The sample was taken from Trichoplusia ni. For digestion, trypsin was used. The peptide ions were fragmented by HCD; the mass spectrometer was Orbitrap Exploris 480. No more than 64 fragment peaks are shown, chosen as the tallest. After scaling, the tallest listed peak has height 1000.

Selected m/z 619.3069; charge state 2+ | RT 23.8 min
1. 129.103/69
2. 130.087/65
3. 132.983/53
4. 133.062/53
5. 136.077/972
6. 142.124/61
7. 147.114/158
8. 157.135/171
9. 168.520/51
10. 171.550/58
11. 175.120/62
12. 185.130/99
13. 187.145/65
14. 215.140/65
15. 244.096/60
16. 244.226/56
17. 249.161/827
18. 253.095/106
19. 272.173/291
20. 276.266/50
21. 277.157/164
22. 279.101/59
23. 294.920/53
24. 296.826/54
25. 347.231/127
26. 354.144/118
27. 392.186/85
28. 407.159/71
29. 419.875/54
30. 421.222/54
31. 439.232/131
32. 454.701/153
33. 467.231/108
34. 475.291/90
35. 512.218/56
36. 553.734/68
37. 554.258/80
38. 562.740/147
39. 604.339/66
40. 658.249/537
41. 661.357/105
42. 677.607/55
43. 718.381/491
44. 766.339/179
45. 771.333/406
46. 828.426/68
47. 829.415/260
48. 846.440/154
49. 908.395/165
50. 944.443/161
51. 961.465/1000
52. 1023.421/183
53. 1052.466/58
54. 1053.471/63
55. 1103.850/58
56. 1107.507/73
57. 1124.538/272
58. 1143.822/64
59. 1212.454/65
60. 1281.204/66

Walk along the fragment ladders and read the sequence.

The neutral mass of the precursor (m/z 619.3069, 2+) is 1236.599 Da.

y series (read from the C-terminus; start 19.018, water plus a proton):
y1 147.114: +128.096 = K
y3 347.231: +200.117 = possibly L/I + S, or T + V (order not shown)
y4 475.291: +128.060 = Q
y5 604.339: +129.048 = E
y6 661.357: +57.018 = G
y7 718.381: +57.024 = G
y8 846.440: +128.059 = Q
y9 961.465: +115.025 = D
y10 1124.538: +163.073 = Y
Difference between MH+ and the last y ion: 113.07 = L/I

b series, N-terminal residue first, counted from a proton (1.007):
b2 277.157: +276.150 = possibly L/I + Y (order not shown)
b3 392.186: +115.029 = D

Partial sequence: LYDQGGEQ[200.117]K. Any L could be I.

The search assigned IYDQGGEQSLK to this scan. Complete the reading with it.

200.117 Da is SL, whose residues add up to 200.116.
Its calculated mass is 1236.599 Da, and the precursor gives 1236.599.

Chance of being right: 99%
Fragment matches:
961.465  y9
136.077  imm(Y)
249.161  a2
718.381  y7
1124.538  y10
829.415  y8-NH3
277.157  b2
944.443  y9-NH3
147.114  y1
846.440  y8
347.231  y3
661.357  y6
475.291  y4
392.186  b3
554.258  y10-NH3++
1107.507  y10-NH3
407.159  YDQ internal
129.103  y1-H2O
828.426  y8-H2O
604.339  y5
130.087  y1-NH3
244.096  DQ internal
279.101  YD internal